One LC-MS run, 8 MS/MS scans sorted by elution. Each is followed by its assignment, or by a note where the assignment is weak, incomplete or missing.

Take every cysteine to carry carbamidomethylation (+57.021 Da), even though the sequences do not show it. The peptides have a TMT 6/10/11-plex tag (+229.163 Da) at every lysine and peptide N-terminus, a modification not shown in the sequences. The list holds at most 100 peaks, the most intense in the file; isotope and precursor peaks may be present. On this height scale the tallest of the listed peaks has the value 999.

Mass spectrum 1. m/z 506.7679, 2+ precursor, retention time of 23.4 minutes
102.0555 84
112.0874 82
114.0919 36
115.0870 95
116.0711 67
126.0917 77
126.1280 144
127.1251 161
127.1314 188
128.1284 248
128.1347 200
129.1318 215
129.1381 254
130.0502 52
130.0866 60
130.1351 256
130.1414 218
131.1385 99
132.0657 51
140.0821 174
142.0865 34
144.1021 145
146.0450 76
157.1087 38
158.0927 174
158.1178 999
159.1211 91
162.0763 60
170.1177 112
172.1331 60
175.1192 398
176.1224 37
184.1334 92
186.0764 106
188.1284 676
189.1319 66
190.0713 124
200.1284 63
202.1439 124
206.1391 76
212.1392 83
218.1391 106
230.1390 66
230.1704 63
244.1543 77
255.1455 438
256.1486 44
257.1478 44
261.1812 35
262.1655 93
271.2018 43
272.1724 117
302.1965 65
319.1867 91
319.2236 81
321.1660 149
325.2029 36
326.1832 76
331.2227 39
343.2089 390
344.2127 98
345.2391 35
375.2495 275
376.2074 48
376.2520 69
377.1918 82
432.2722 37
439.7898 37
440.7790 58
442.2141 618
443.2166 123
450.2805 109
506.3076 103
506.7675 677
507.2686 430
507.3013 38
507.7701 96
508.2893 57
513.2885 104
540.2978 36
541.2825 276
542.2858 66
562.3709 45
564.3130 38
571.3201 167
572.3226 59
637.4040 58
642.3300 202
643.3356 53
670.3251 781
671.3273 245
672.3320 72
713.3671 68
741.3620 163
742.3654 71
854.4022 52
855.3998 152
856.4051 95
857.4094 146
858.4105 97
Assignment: D[Dehydrated]DVEAPR
Reliability: about even
Other contenders: DD[Dehydrated]VEAPR (about even)
Protein match: Titin (Ttn, A2ASS6)
Peak assignments (first sequence): imm. E = 102.0555; imm. R-NH3 = 112.0874; tag reporter = 126.1280; tag reporter = 127.1251; tag reporter = 127.1314; tag reporter = 128.1284; tag reporter = 128.1347; tag reporter = 129.1318; tag reporter = 129.1381; tag reporter = 130.1351; tag reporter = 130.1414; tag reporter = 131.1385; y1-H2O = 157.1087; y1-NH3 = 158.0927; y1 = 175.1192; y1 isotope = 176.1224; cleaved tag = 230.1704; y2-NH3 = 255.1455; y2-NH3 isotope = 256.1486; y2 = 272.1724; y3-NH3 = 326.1832; y3 = 343.2089; y3 isotope = 344.2127; b2 = 442.2141; b2 isotope = 443.2166; precursor++ = 506.7675; precursor++ isotope = 507.2686; precursor++ 2nd isotope = 507.7701; a3 = 513.2885; b3 = 541.2825; b3 isotope = 542.2858; y5 = 571.3201; y5 isotope = 572.3226; a4 = 642.3300; a4 isotope = 643.3356; b4 = 670.3251; b4 isotope = 671.3273; b4 2nd isotope = 672.3320; a5 = 713.3671; b5 = 741.3620; b5 isotope = 742.3654

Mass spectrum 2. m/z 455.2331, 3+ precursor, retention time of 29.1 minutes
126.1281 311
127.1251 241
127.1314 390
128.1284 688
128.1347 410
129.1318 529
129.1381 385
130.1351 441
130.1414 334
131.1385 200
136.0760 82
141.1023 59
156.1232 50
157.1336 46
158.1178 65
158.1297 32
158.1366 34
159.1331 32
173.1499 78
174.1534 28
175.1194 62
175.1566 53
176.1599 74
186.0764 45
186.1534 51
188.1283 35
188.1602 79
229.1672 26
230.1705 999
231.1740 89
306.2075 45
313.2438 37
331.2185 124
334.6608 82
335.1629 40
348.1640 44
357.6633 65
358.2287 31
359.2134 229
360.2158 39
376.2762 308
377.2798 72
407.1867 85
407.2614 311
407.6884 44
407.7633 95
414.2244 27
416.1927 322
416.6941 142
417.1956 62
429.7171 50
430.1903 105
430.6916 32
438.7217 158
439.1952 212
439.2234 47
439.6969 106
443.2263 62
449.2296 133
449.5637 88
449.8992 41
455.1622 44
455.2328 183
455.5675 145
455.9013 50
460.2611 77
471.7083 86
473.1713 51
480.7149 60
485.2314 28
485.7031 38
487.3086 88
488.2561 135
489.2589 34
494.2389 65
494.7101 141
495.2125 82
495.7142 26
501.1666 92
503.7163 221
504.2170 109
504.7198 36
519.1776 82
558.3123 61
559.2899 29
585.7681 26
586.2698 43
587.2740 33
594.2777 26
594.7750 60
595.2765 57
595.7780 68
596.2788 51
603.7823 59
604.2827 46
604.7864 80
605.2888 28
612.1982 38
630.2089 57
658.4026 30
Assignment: unidentified

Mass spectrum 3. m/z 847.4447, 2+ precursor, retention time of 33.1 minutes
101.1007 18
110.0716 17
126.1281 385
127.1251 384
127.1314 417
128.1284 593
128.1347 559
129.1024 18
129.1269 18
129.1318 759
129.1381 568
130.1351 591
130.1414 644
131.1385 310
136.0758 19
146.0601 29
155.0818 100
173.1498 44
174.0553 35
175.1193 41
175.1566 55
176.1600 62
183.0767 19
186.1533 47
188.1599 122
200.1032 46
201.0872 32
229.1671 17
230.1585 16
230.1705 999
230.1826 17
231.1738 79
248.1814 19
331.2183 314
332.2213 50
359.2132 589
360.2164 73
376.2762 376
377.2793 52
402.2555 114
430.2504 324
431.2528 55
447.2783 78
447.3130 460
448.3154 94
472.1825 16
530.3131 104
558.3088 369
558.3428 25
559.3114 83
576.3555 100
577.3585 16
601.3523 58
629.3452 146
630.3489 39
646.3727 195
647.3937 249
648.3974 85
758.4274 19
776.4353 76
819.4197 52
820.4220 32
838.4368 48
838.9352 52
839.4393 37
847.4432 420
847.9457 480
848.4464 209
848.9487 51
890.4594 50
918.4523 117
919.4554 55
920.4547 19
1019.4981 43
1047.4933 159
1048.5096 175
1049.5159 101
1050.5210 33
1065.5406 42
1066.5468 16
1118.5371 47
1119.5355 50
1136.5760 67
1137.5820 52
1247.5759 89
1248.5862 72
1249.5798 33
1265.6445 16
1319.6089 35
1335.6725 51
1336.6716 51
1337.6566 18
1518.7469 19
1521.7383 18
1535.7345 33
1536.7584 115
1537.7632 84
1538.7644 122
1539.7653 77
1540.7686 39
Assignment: EAQAW[Dioxidation]AEAEAK
Reliability: highly likely
Other contenders: -
Protein match: LIM domain only 7 (Lmo7, A0AAQ4VMW3)
Order not fixed by the main ion series: W5-A6
Peak assignments: tag reporter = 126.1281; tag reporter = 127.1251; tag reporter = 127.1314; tag reporter = 128.1284; tag reporter = 128.1347; tag reporter = 129.1269; tag reporter = 129.1318; tag reporter = 129.1381; tag reporter = 130.1351; tag reporter = 130.1414; tag reporter = 131.1385; AE-H2O internal = 183.0767; AQ internal = 200.1032; AE internal = 201.0872; cleaved tag = 230.1705; cleaved tag isotope = 231.1738; a1 = 331.2183; a1 isotope = 332.2213; b1 = 359.2132; b1 isotope = 360.2164; y1 = 376.2762; y1 isotope = 377.2793; a2 = 402.2555; b2 = 430.2504; b2 isotope = 431.2528; y2 = 447.3130; y2 isotope = 448.3154; a3 = 530.3131; b3 = 558.3088; y3-H2O = 558.3428; b3 isotope = 559.3114; y3 = 576.3555; y3 isotope = 577.3585; a4 = 601.3523; b4 = 629.3452; b4 isotope = 630.3489; y4 = 647.3937; y4 isotope = 648.3974; y5-H2O = 758.4274; y5 = 776.4353; precursor-H2O++ = 838.4368; precursor-H2O++ isotope = 838.9352; precursor-H2O++ 2nd isotope = 839.4393; precursor++ = 847.4432; precursor++ isotope = 847.9457; precursor++ 2nd isotope = 848.4464; precursor++ 3rd isotope = 848.9487; a6 = 890.4594; b6 = 918.4523; b6 isotope = 919.4554; b6 2nd isotope = 920.4547; a7 = 1019.4981; b7 = 1047.4933; y7-NH3 = 1048.5096; y7-NH3 isotope = 1049.5159; y7-NH3 2nd isotope = 1050.5210; y7 = 1065.5406; y7 isotope = 1066.5468; b8 = 1118.5371; b8 isotope = 1119.5355; y8 = 1136.5760; y8 isotope = 1137.5820; b9 = 1247.5759; b9 isotope = 1248.5862; b9 2nd isotope = 1249.5798; y10 = 1335.6725; y10 isotope = 1336.6716

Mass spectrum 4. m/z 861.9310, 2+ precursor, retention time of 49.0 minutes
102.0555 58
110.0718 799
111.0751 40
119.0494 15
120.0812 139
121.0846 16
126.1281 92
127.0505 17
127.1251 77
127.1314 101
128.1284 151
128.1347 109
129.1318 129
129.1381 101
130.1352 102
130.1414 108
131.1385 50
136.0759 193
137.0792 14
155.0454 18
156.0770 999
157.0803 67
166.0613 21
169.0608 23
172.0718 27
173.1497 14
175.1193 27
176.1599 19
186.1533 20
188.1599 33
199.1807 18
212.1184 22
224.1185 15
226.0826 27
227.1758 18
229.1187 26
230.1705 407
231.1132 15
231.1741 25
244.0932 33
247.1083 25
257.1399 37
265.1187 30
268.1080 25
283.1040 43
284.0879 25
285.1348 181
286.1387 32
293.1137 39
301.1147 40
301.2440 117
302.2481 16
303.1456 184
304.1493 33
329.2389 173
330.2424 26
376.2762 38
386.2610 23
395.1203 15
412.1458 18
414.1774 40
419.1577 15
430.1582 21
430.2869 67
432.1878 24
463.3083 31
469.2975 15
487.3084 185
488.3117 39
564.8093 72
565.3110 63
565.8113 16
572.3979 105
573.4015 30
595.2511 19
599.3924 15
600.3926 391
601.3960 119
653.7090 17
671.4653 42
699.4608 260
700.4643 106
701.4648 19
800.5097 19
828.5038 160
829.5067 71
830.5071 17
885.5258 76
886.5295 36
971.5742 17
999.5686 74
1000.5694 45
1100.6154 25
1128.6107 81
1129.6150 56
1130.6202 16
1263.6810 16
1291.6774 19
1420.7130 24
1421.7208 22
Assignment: VTGLVEGNEYEFH
Reliability: almost certain
Other contenders: -
Protein match: Titin (Ttn, A2ASS6)
Order not fixed by the main ion series: none
Peak assignments: imm. E = 102.0555; imm. H = 110.0718; imm. H isotope = 111.0751; imm. F = 120.0812; imm. F isotope = 121.0846; tag reporter = 126.1281; tag reporter = 127.1251; tag reporter = 127.1314; tag reporter = 128.1284; tag reporter = 128.1347; tag reporter = 129.1318; tag reporter = 129.1381; tag reporter = 130.1352; tag reporter = 130.1414; tag reporter = 131.1385; imm. Y = 136.0759; imm. Y isotope = 137.0792; y1 = 156.0770; y1 isotope = 157.0803; GN internal = 172.0718; NE-H2O internal = 226.0826; VE internal = 229.1187; cleaved tag = 230.1705; cleaved tag isotope = 231.1741; NE internal = 244.0932; EY-CO internal = 265.1187; EGN-H2O internal = 283.1040; y2-H2O = 285.1348; VEG internal = 286.1387; EY internal = 293.1137; EGN internal = 301.1147; a1 = 301.2440; a1 isotope = 302.2481; y2 = 303.1456; y2 isotope = 304.1493; b1 = 329.2389; b1 isotope = 330.2424; y3-H2O = 414.1774; EGNE internal = 430.1582; b2 = 430.2869; y3 = 432.1878; b3-H2O = 469.2975; b3 = 487.3084; b3 isotope = 488.3117; a4 = 572.3979; a4 isotope = 573.4015; y4 = 595.2511; b4 = 600.3926; b4 isotope = 601.3960; a5 = 671.4653; b5 = 699.4608; b5 isotope = 700.4643; b5 2nd isotope = 701.4648; a6 = 800.5097; b6 = 828.5038; b6 isotope = 829.5067; b6 2nd isotope = 830.5071; b7 = 885.5258; b7 isotope = 886.5295; a8 = 971.5742; b8 = 999.5686; b8 isotope = 1000.5694; a9 = 1100.6154; b9 = 1128.6107; b9 isotope = 1129.6150; b9 2nd isotope = 1130.6202; a10 = 1263.6810; b10 = 1291.6774; b11 = 1420.7130; b11 isotope = 1421.7208

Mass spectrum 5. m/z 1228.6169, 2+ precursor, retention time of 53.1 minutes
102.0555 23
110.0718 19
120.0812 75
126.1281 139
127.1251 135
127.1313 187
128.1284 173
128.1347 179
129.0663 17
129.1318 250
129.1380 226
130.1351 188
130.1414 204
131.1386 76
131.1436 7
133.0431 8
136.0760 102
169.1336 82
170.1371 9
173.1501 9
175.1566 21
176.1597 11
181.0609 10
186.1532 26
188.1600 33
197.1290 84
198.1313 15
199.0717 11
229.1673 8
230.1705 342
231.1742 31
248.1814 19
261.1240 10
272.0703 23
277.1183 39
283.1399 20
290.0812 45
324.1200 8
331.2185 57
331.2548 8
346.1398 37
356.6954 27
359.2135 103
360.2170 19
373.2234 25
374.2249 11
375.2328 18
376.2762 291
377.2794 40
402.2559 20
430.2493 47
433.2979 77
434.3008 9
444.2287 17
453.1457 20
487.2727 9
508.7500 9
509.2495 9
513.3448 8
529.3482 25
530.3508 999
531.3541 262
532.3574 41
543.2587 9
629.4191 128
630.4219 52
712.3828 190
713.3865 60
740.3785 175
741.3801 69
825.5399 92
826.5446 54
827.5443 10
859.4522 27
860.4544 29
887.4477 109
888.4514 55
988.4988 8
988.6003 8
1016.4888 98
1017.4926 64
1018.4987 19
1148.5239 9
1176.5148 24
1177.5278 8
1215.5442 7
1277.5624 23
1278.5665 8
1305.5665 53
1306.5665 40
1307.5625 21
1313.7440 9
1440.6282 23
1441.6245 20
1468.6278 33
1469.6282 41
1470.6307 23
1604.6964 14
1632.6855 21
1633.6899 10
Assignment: EAGD[Dehydrated]GVFECEYYPVVPGK
Reliability: highly likely
Other contenders: -
Protein match: Filamin-C (Flnc, Q8VHX6)
Order not fixed by the main ion series: D4-V6, P13-V14
Peak assignments: imm. E = 102.0555; imm. F = 120.0812; tag reporter = 126.1281; tag reporter = 127.1251; tag reporter = 127.1313; tag reporter = 128.1284; tag reporter = 128.1347; AG internal = 129.0663; tag reporter = 129.1318; tag reporter = 129.1380; tag reporter = 130.1351; tag reporter = 130.1414; tag reporter = 131.1386; tag reporter = 131.1436; imm. C(cam) = 133.0431; imm. Y = 136.0760; PV-CO internal = 169.1336; PV-CO internal isotope = 170.1371; PV internal = 197.1290; PV internal isotope = 198.1313; cleaved tag = 230.1705; cleaved tag isotope = 231.1742; YP internal = 261.1240; EC-H2O internal = 272.0703; FE internal = 277.1183; EC internal = 290.0812; a1 = 331.2185; b1 = 359.2135; b1 isotope = 360.2170; y1 = 376.2762; y1 isotope = 377.2794; a2 = 402.2559; b2 = 430.2493; y2 = 433.2979; y2 isotope = 434.3008; CEY internal = 453.1457; b3 = 487.2727; y3 = 530.3508; y3 isotope = 531.3541; y3 2nd isotope = 532.3574; y4 = 629.4191; y4 isotope = 630.4219; a6 = 712.3828; a6 isotope = 713.3865; b6 = 740.3785; b6 isotope = 741.3801; y6 = 825.5399; y6 isotope = 826.5446; y6 2nd isotope = 827.5443; a7 = 859.4522; a7 isotope = 860.4544; b7 = 887.4477; b7 isotope = 888.4514; a8 = 988.4988; y7 = 988.6003; b8 = 1016.4888; b8 isotope = 1017.4926; b8 2nd isotope = 1018.4987; a9 = 1148.5239; b9 = 1176.5148; b9 isotope = 1177.5278; a10 = 1277.5624; a10 isotope = 1278.5665; b10 = 1305.5665; b10 isotope = 1306.5665; b10 2nd isotope = 1307.5625; a11 = 1440.6282; a11 isotope = 1441.6245; b11 = 1468.6278; b11 isotope = 1469.6282; b11 2nd isotope = 1470.6307

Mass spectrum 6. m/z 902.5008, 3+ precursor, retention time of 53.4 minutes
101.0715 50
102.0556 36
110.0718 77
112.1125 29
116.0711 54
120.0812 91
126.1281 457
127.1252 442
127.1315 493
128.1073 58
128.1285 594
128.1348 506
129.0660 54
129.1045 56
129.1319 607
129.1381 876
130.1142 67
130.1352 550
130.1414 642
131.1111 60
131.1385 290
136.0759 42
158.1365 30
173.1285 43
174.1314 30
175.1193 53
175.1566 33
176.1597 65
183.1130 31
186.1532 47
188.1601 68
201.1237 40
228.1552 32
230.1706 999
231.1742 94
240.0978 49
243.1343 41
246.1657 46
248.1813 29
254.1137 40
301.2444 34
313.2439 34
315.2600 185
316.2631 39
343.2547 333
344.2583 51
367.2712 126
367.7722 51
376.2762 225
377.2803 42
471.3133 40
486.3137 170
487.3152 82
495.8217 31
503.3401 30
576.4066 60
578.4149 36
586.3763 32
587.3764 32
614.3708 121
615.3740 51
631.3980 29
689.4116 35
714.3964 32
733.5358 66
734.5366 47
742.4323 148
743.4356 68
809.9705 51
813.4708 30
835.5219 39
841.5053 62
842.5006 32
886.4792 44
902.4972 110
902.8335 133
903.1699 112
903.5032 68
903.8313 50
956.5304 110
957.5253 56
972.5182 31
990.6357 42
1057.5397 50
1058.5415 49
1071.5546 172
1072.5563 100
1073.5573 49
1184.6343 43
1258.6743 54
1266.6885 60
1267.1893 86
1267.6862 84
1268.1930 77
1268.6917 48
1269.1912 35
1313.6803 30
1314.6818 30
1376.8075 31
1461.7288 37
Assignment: none found

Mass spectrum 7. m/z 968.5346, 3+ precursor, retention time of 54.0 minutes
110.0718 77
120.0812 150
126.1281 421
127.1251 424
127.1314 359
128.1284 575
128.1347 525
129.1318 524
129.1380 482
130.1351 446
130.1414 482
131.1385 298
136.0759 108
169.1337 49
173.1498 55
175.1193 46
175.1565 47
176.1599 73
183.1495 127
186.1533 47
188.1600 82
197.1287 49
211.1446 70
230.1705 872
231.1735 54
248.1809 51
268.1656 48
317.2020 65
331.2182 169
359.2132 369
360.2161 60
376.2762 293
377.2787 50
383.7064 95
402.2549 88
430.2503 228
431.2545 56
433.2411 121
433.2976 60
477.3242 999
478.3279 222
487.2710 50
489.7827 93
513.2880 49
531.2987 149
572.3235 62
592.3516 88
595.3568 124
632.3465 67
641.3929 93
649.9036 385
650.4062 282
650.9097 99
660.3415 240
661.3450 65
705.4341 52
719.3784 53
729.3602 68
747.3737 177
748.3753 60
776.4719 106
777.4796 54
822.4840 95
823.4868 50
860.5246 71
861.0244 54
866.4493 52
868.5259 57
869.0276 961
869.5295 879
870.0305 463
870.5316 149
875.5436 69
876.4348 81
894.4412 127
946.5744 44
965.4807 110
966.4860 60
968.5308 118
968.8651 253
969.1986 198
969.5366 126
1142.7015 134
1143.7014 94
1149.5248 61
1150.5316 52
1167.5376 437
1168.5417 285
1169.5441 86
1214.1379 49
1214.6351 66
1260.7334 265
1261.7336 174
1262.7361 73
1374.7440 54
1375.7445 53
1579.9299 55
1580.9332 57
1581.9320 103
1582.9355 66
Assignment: EATESFASDPILDRPVAVALDTK
Reliability: more likely than not
Other contenders: -
Peak assignments: imm. F = 120.0812; tag reporter = 126.1281; tag reporter = 127.1251; tag reporter = 127.1314; tag reporter = 128.1284; tag reporter = 128.1347; tag reporter = 129.1318; tag reporter = 129.1380; tag reporter = 130.1351; tag reporter = 130.1414; tag reporter = 131.1385; PV-CO internal = 169.1337; PI-CO internal = 183.1495; PV internal = 197.1287; PI internal = 211.1446; cleaved tag = 230.1705; cleaved tag isotope = 231.1735; PVA internal = 268.1656; a1 = 331.2182; b1 = 359.2132; b1 isotope = 360.2161; y1 = 376.2762; y1 isotope = 377.2787; a2 = 402.2549; b2 = 430.2503; b2 isotope = 431.2545; y2 = 477.3242; y2 isotope = 478.3279; b3-H2O = 513.2880; b3 = 531.2987; y3 = 592.3516; PILDR internal = 595.3568; a4 = 632.3465; y10-NH3++ = 641.3929; y10++ = 649.9036; y10++ isotope = 650.4062; y10++ 2nd isotope = 650.9097; b4 = 660.3415; b4 isotope = 661.3450; y4 = 705.4341; a5 = 719.3784; b5-H2O = 729.3602; b5 = 747.3737; b5 isotope = 748.3753; y5 = 776.4719; y5 isotope = 777.4796; a6 = 866.4493; y14++ = 869.0276; y14++ isotope = 869.5295; y14++ 2nd isotope = 870.0305; y14++ 3rd isotope = 870.5316; y6 = 875.5436; b6-H2O = 876.4348; b6 = 894.4412; y7 = 946.5744; b7 = 965.4807; b7 isotope = 966.4860; precursor+++ = 968.5308; precursor+++ isotope = 968.8651; precursor+++ 2nd isotope = 969.1986; precursor+++ 3rd isotope = 969.5366; y9 = 1142.7015; y9 isotope = 1143.7014; b9-H2O = 1149.5248; b9-H2O isotope = 1150.5316; b9 = 1167.5376; b9 isotope = 1168.5417; b9 2nd isotope = 1169.5441; b21++ = 1214.1379; b21++ isotope = 1214.6351

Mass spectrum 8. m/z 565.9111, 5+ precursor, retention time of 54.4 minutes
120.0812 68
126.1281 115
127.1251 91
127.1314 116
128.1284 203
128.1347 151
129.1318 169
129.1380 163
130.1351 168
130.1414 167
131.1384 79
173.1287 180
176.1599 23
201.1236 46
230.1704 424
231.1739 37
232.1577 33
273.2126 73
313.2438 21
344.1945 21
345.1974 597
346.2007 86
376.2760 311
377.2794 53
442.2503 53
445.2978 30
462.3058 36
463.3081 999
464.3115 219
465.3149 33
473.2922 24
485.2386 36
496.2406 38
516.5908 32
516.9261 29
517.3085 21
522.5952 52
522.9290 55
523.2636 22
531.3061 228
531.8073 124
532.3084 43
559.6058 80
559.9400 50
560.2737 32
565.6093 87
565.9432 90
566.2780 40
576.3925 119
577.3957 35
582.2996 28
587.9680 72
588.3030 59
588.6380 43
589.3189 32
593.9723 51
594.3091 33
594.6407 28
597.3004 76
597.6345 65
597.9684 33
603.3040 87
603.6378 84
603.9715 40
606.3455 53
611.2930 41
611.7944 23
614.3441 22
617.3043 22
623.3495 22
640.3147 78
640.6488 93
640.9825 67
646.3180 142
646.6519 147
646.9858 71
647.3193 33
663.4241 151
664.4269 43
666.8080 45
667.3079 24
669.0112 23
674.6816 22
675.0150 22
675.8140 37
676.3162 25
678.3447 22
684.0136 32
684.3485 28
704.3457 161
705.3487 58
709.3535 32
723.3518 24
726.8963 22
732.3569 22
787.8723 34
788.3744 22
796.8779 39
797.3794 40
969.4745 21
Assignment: DPFDKPSQPGELEILSISK with a calcium ion in place of two protons (+37.947 Da) (unlocalised)
Reliability: highly likely
Other contenders: -
Protein match: Titin (Ttn, A2ASS6)
Peak assignments: imm. F = 120.0812; tag reporter = 126.1281; tag reporter = 127.1251; tag reporter = 127.1314; tag reporter = 128.1284; tag reporter = 128.1347; tag reporter = 129.1318; tag reporter = 129.1380; tag reporter = 130.1351; tag reporter = 130.1414; tag reporter = 131.1384; LS-CO internal = 173.1287; LS internal = 201.1236; cleaved tag = 230.1704; cleaved tag isotope = 231.1739; y2++ = 232.1577; b1 = 345.1974; b1 isotope = 346.2007; y1 = 376.2760; y1 isotope = 377.2794; b2 = 442.2503; y6++ = 445.2978; y2 = 463.3081; y2 isotope = 464.3115; y2 2nd isotope = 465.3149; DK internal = 473.2922; b5++ = 531.3061; b5++ isotope = 531.8073; b5++ 2nd isotope = 532.3084; y3 = 576.3925; y3 isotope = 577.3957; b3 = 589.3189; b7-H2O++ = 614.3441; b7++ = 623.3495; y4 = 663.4241; y4 isotope = 664.4269; b4 = 704.3457; b4 isotope = 705.3487; y11++ = 726.8963

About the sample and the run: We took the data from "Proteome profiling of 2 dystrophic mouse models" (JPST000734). The sample under study is from Mus musculus. The sample: strain: C57BL/6 background; material: tibialis anterior muscle; health: mixed: healthy and Duchenne muscular dystrophy models; multiplexed genotypes: wild type, mdx, mdx52 (3 mice each); fraction: IEF fraction 33. Cleavage enzyme: trypsin. Mass spectrometer Q Exactive, fragmentation HCD.